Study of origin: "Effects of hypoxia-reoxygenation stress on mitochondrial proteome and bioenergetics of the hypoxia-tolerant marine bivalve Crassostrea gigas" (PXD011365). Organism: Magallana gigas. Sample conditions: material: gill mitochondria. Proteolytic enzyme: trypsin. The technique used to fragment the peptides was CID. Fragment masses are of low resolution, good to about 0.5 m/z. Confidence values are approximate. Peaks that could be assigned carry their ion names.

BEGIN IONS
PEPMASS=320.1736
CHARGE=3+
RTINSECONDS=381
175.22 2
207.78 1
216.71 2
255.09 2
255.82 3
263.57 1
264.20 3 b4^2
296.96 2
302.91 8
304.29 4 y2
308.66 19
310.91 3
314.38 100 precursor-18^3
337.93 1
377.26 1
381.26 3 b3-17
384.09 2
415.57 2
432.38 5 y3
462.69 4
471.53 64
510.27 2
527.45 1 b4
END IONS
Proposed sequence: QRLEQER - near certain, 99%
Modified residues: none; Chemical formula: C38H67N15O14; Error: -0.2 ppm; Cleavages seen: 2 of 6; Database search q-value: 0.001